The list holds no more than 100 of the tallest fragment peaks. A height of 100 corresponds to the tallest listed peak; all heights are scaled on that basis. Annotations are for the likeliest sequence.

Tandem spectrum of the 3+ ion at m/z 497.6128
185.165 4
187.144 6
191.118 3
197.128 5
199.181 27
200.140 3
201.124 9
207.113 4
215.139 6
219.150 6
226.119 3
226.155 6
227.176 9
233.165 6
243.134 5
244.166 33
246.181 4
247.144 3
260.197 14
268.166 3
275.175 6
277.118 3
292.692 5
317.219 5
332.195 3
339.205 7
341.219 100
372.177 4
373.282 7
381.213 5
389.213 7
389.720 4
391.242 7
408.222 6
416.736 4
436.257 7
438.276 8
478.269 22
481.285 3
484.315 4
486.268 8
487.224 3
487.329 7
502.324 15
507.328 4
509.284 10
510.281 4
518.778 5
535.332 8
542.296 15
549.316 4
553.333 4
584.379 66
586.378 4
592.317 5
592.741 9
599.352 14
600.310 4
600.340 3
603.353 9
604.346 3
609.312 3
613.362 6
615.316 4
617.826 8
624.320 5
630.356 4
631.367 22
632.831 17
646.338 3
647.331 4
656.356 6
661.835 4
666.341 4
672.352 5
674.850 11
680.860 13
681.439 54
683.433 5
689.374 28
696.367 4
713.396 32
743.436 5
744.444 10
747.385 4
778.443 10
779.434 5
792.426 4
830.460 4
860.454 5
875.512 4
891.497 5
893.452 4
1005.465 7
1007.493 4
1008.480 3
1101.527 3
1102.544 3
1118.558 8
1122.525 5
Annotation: 260.197 y(2) +LK | 373.282 y(3) +L | 187.144 y(3)(2+) | 502.324 y(4) +E | 631.367 y(5) +E | 778.443 y(6) +F | 389.720 y(6)(2+) | 632.831 y(10)(2+) | 689.374 y(11)(2+) +I | 227.176 b(2) +II | 599.352 b(5) +RSE | 713.396 b(6) +N | 1118.558 b(9) +FEE | 484.315 y(4)-H2O | 613.362 y(5)-H2O | 624.320 y(10)-NH3(2+) | 680.860 y(11)-NH3(2+) | 696.367 b(6)-NH3 | 1101.527 b(9)-NH3 | 199.181 a(2) | 372.177 internal-EEL | 486.268 internal-IRSE | 487.224 internal-RSEN
First choice: IIRSENFEELLK
Confidence: firm, 99%
Also possible: none in contention
Calculated monoisotopic mass: 1489.8140 Da | Mass error: +1.7 ppm | Cleavages seen: 8 of 11 | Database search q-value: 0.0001 | From protein: Cellular retinoic acid-binding protein 2 (CRABP2, P29373) | Protein positions: 10-21 | Taxon: Homo sapiens | Order not shown by the fragments: R3-E5, L11-K12

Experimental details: The sample comes from Homo sapiens. Recorded for this sample: health: colorectal cancer. Protease used: trypsin. Measured on Q Exactive (HCD).